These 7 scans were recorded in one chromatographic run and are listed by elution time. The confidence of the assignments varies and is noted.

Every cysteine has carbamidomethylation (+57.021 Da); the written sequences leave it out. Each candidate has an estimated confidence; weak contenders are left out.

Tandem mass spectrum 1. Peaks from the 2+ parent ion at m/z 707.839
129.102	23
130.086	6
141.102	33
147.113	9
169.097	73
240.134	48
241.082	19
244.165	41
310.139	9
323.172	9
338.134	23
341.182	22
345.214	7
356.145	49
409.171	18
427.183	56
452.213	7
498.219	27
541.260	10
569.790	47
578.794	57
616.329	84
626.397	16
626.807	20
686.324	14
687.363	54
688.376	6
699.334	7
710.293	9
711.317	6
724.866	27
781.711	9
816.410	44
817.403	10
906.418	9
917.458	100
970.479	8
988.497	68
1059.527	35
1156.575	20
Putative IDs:
1) [Formyl]-ETPAATEAPSSTPK 85%
Chemical formula: C59H95N15O25
Monoisotopic mass: 1413.6624 Da
Share of listed intensity explained: 88%
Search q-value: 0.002
Annotated peaks: 129.102 = y1-18, 130.086 = y1-17, 141.102 = internal-PA-28, 147.113 = y1, 169.097 = internal-PA, 240.134 = internal-PAA, 241.082 = b2-18, 244.165 = y2, 338.134 = b3-18, 341.182 = internal-TPAA, 345.214 = y3, 356.145 = b3, 409.171 = b4-18, 427.183 = b4, 498.219 = b5, 541.260 = internal-PAATEA, 569.790 = y12-18^2, 578.794 = y12^2, 616.329 = y6, 687.363 = y7, 699.334 = precursor-17^2, 710.293 = b7-18, 816.410 = y8, 917.458 = y9, 970.479 = y10-18, 988.497 = y10, 1059.527 = y11, 1156.575 = y12

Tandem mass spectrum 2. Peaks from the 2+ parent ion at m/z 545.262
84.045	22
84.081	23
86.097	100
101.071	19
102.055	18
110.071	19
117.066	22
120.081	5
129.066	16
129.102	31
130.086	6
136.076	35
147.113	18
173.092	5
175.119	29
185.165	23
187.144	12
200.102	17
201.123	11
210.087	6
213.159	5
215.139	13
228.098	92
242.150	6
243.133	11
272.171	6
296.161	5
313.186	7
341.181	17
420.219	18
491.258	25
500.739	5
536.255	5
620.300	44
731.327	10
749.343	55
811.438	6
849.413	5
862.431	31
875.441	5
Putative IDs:
1) [Formyl]-AQLEEASSAR 85%
Chemical formula: C43H72N14O19
Monoisotopic mass: 1088.5098 Da
Share of listed intensity explained: 68%
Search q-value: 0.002
Annotated peaks: 84.045 = imm(E-18), 86.097 = imm(L/I), 101.071 = imm(Q), 102.055 = imm(E), 175.119 = y1, 200.102 = a2, 210.087 = b2-18, 215.139 = internal-LE-28, 228.098 = b2, 242.150 = internal-QL, 243.133 = internal-LE, 313.186 = a3, 341.181 = b3, 420.219 = y4, 491.258 = y5, 536.255 = precursor-18^2, 620.300 = y6, 731.327 = y7-18, 749.343 = y7, 862.431 = y8

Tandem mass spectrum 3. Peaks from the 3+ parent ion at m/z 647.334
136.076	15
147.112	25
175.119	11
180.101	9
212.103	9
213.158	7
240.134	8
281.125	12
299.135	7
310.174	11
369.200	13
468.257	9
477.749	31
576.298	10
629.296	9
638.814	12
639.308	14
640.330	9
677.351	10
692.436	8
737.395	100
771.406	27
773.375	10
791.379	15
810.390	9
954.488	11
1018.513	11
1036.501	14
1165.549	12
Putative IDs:
1) HPPPFSQPNSIPTAPSHK isolated at M+1 90%
Chemical formula: C88H131N25O25
Monoisotopic mass: 1937.9748 Da
Share of listed intensity explained: 47%
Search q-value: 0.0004
Annotated peaks: 147.112 = y1, 212.103 = internal-PN, 281.125 = internal-PNS-18, 299.135 = internal-PNS, 369.200 = y7^2, 468.257 = y4, 576.298 = b5, 737.395 = y7, 773.375 = b7-18, 791.379 = b7

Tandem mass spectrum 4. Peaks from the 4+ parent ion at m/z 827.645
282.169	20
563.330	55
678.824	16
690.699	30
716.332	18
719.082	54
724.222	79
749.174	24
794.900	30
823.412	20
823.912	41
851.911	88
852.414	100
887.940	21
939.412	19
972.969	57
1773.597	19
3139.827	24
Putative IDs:
1) LGEPPPLGEGGGGGGEGGGAGGGSGEREGGAPQPPPPR isolated at M+2 60%
Annotated peaks: 282.169 = y5^2, 563.330 = y5, 794.900 = y16^2, 823.412 = y17^2, 823.912 = y17^2 13C, 851.911 = y18^2, 852.414 = y18^2 13C, 972.969 = y22^2

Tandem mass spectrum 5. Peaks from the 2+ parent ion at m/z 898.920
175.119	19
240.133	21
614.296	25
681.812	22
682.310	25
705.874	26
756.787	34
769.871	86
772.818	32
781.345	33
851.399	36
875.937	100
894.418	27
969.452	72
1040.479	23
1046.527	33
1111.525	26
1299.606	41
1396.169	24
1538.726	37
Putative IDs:
1) EQPAASTAAASLFECSR isolated at M+1 90%
Chemical formula: C74H118N22O28S
Monoisotopic mass: 1794.8207 Da
Share of listed intensity explained: 44%
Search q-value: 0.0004
Annotated peaks: 175.119 = y1, 240.133 = internal-PAA, 769.871 = y15^2, 969.452 = y8, 1040.479 = y9, 1111.525 = y10, 1299.606 = y12, 1538.726 = y15

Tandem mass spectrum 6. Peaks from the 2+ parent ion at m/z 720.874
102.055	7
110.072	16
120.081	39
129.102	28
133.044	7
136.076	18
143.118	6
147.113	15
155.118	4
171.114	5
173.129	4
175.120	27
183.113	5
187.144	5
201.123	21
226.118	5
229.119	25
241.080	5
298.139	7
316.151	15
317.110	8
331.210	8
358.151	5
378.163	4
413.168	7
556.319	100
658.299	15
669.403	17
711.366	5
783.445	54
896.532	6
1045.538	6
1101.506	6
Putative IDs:
1) [Formyl]-SLSDNINLPQGVR 55%
2) SLS[Formyl]DNINLPQGVR 25%
3) S[Formyl]LSDNINLPQGVR 5%
Annotated peaks (top candidate): 175.120 = y1, 201.123 = a2, 226.118 = internal-PQ, 229.119 = b2, 298.139 = b3-18, 316.151 = b3, 317.110 = internal-SDN, 331.210 = y3, 413.168 = b4-18, 556.319 = y5, 658.299 = b6, 669.403 = y6, 783.445 = y7, 896.532 = y8

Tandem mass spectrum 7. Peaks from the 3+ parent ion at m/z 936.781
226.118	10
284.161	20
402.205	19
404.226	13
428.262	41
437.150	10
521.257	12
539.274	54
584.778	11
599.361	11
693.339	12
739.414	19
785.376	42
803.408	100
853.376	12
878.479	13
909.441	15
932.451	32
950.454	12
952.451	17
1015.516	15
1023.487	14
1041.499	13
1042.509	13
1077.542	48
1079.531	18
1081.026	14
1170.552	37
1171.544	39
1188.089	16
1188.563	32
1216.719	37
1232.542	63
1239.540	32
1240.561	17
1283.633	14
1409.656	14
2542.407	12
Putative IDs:
1) STLMDTLFN[Deamidated]TKFESDPATHNEPGVR 45%
2) STLMDTLFNTKFESDPATHNEPGVR isolated at M+1 15%
Annotated peaks (top candidate): 284.161 = b3-18, 428.262 = y4, 539.274 = y10^2, 909.441 = b8, 950.454 = b17^2, 1077.542 = y10, 1188.563 = y21^2, 1239.540 = b22^2

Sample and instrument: Organisms in this study: Homo sapiens and Mus musculus. PSD fractionation (sucrose/Triton/deoxycholate) or antibody immunoprecipitation from cortex lysate; SDS-PAGE, gel slices trypsin-digested, peptides extracted, stage-tip desalting; nanoLC (EASY-nLC1200) on Q Exactive Plus Orbitrap. The protein sample was treated with trypsin for digestion. Precursor fragmentation: HCD.